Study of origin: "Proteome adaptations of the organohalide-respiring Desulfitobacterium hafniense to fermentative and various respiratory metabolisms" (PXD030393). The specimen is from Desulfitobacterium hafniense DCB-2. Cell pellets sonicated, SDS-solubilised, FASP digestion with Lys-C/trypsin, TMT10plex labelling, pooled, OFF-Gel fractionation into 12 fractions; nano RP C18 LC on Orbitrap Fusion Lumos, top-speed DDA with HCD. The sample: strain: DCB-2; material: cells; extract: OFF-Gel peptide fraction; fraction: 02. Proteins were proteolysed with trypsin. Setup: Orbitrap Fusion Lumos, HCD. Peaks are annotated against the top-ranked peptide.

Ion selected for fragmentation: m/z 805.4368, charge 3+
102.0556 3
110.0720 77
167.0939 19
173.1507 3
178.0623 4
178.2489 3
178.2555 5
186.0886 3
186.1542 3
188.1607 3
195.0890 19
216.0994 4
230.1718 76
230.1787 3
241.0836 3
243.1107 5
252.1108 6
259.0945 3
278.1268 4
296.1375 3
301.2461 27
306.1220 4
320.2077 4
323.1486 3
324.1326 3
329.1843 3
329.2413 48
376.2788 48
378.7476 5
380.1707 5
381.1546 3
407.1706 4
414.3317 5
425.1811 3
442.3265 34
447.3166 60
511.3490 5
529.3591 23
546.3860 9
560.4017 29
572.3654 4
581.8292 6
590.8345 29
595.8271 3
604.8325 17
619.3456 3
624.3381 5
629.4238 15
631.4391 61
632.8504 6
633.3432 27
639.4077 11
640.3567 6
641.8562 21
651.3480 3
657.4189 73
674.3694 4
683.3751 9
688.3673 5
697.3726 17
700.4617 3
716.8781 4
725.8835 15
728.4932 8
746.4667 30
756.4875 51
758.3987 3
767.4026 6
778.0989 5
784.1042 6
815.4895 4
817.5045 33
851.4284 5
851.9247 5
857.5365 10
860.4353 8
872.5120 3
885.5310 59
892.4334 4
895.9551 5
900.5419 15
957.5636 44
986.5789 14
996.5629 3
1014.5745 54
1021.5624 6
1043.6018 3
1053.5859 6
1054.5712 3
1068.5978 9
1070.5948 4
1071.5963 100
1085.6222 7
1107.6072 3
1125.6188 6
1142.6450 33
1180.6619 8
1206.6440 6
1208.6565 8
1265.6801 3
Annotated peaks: b8 (1071.5963), H immonium (110.0720), cleaved tag (230.1718), b4 (657.4189), y4 (631.4391), y2 (447.3166), b6 (885.5310), b7 (1014.5745), b5 (756.4875), b1 (329.2413), y1 (376.2788), y8-CH4SO (957.5636), b2 (442.3265), y10-CH4SO (1142.6450), y6 (817.5045), y5 (746.4667), y3 (560.4017), a1 (301.2461), b10++ (633.3432), b3 (529.3591), GH-CO internal (167.0939), GH internal (195.0890), b9++ (604.8325), b11++ (697.3726), a4 (629.4238), y7-CH4SO (900.5419), b12++ (725.8835), a7 (986.5789), b4-H2O (639.4077), a6 (857.5365), a5 (728.4932), a9 (1180.6619), b9 (1208.6565), y9-CH4SO (1085.6222), precursor-CH4SO+++ (784.1042), y10 (1206.6440), b8-H2O (1053.5859), y8 (1021.5624), GHG internal (252.1108), b3-H2O (511.3490), GQG internal (243.1107), a2 (414.3317), GHGQ internal (380.1707), b10-H2O++ (624.3381), b11-H2O++ (688.3673), SQ internal (216.0994), b15++ (892.4334), EGH-H2O internal (306.1220), b12-H2O++ (716.8781), EGHG internal (381.1546), EGH internal (324.1326), b8-NH3 (1054.5712), GQ internal (186.0886), E immonium (102.0556), ISQ internal (329.1843), b9-H2O++ (595.8271), b7-H2O (996.5629), HGQ internal (323.1486), a8 (1043.6018), EE-H2O internal (241.0836), EE internal (259.0945), b10 (1265.6801)
Match: [TMT6plex]-VISQVEEGHGQGM[Oxidation]ADALAK[TMT6plex]
Estimated probability: 0.99
Modifications: a TMT 6/10/11-plex tag on the N-terminus, oxidation on M13 and a TMT 6/10/11-plex tag on K19
Elemental formula: C97[13C]8H174N26[15N]2O34S
Error: +8.6 ppm
Intensity explained: 86%
Backbone bonds with an ion: 18 of 18
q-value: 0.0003
Protein match: PhoH-like protein (Dhaf_4280, B8FUL5)
Specificity: one end was not made by the enzyme